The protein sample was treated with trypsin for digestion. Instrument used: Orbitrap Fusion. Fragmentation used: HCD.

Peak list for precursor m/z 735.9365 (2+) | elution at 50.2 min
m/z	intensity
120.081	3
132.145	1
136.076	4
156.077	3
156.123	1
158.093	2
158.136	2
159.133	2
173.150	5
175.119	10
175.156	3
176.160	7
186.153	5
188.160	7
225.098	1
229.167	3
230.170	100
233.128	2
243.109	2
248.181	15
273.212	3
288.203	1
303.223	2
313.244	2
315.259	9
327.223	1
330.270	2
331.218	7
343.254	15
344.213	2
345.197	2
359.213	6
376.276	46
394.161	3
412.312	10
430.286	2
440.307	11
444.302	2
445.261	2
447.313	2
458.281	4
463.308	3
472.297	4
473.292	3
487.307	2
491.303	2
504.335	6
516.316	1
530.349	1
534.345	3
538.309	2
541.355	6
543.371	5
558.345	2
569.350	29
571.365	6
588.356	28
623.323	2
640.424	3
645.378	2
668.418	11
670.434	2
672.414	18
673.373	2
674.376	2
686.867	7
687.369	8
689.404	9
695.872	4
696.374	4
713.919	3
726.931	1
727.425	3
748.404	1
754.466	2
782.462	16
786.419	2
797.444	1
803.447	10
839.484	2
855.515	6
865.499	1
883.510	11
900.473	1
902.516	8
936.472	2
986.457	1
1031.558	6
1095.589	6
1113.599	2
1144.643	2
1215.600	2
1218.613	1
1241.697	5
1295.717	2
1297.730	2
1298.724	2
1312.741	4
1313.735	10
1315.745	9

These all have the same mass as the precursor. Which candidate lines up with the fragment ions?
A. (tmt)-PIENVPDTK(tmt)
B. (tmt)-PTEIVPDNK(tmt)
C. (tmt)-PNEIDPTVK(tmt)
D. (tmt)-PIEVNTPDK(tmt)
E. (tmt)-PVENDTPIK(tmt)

(D)
The matched b and y ions number 10 for A, 4 for B, 4 for C, 15 for D and 4 for E.

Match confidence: 0.90
Fragment ions: 376.276 y1, 491.303 y2, 588.356 y3, 689.404 y4, 803.447 y5, 902.516 y6, 1031.558 y7, 1144.643 y8, 327.223 b1, 440.307 b2, 569.350 b3, 668.418 b4, 782.462 b5, 883.510 b6, 1095.589 b8, 473.292 y2-H2O, 786.419 y5-NH3, 865.499 b6-H2O, 412.312 a2, 541.355 a3, 640.424 a4, 754.466 a5, 855.515 a6, 726.931 precursor-H2O++, 727.425 precursor-NH3++, 230.170 tag ion